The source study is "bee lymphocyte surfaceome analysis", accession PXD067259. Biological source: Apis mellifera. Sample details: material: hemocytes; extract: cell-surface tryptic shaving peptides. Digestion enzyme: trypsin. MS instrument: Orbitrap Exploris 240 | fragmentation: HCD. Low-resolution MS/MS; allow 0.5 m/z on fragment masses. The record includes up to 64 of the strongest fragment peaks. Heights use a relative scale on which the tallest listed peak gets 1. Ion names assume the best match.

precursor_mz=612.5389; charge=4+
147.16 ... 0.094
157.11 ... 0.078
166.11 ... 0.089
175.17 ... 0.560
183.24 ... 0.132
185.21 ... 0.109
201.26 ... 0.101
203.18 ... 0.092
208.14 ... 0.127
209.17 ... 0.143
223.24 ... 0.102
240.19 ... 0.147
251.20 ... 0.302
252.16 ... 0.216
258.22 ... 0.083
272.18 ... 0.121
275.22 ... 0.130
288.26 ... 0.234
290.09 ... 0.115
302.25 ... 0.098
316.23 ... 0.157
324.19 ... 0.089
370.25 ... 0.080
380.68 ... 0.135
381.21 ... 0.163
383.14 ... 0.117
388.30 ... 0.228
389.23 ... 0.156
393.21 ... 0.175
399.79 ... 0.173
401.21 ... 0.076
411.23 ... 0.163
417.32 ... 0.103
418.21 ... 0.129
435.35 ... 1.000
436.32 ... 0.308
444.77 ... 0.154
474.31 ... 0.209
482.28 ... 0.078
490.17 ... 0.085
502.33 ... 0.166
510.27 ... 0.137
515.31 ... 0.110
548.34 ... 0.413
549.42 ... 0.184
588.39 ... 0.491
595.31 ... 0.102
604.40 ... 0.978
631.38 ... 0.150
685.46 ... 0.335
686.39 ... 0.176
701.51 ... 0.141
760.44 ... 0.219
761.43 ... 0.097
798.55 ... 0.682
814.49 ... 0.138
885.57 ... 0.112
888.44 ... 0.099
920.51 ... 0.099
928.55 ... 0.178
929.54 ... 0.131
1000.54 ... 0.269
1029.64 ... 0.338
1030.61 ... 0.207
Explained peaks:
175.17,y1
435.35,y3
548.34,y4
685.46,y5
814.49,y6
928.55,y7
1029.64,y8
251.20,b2
388.30,b3
502.33,b4
631.38,b5
316.23,b5(2+)
888.44,b7
444.77,b7(2+)
588.39,b15(3+)
157.11,y1-H2O
417.32,y3-H2O
370.25,b3-H2O
223.24,a2
760.44,b6 or b13(2+)
436.32,y3 iso1
549.42,y4 iso1
686.39,y5 iso1
929.54,y7 iso1
Suggested sequence: IHHNEEQQSSDITNEHLPYR (99%)
Molecular formula: C103H155N33O37
Calculated monoisotopic mass: 2446.1262 Da
Error: +0.1 ppm
Matched intensity: 48%
Cleavages seen: 12 of 19
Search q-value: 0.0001
Neutral mass: 2446.126 Da
Residues the ladder does not order: I1-H2, E6-Q7, Q8-I12, P18-Y19